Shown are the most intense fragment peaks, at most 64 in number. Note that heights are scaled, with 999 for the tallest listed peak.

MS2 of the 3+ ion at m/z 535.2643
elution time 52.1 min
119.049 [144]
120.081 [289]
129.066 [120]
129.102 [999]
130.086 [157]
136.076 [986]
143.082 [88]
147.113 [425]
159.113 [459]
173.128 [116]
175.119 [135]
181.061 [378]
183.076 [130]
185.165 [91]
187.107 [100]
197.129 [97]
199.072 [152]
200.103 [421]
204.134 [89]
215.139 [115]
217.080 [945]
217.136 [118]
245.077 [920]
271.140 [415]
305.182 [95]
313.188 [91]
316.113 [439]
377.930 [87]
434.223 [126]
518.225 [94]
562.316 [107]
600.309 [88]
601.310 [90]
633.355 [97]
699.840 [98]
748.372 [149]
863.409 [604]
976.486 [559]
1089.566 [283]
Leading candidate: DEAAQIIDN[+0.9840]AKETGK
Match confidence: 0.99
PTMs: deamidation on N9
Molecular formula: C66H110N18O28
Calculated mass: 1602.7737 Da
Error: -1.6 ppm
Bonds covered: 12 of 14
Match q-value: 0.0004
Protein: ATP synthase subunit b (atpF, P95785)
Protein positions: 76-90
Observed mass: 1602.771 Da
Residues whose order the peaks leave open: D1-E2, A4-Q5
Fragment assignments:
119.049 [144] unassigned
120.081 [289] unassigned
129.066 [120] unassigned
129.102 [999] y1-H2O
130.086 [157] y1-NH3
136.076 [986] unassigned
143.082 [88] int(AA)
147.113 [425] y1
159.113 [459] unassigned
173.128 [116] unassigned
175.119 [135] unassigned
181.061 [378] unassigned
183.076 [130] unassigned
185.165 [91] unassigned
187.107 [100] y2-NH3
197.129 [97] unassigned
199.072 [152] unassigned
200.103 [421] int(AQ)
204.134 [89] y2
215.139 [115] unassigned
217.080 [945] a2
217.136 [118] unassigned
245.077 [920] b2
271.140 [415] int(AAQ)
305.182 [95] y3
313.188 [91] int(AQI)
316.113 [439] b3
377.930 [87] unassigned
434.223 [126] y4
518.225 [94] unassigned
562.316 [107] y5
600.309 [88] y11-H2O^2
601.310 [90] unassigned
633.355 [97] y6
699.840 [98] unassigned
748.372 [149] y7
863.409 [604] y8
976.486 [559] y9
1089.566 [283] y10

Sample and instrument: Organism(s): Streptococcus mutans serotype C. Recorded for this sample: material: cytoplasmic membrane; medium: Terleckyj defined medium; genotype: srtA deletion. The digesting enzyme was trypsin. Mass spectrometer used: Q Exactive HF.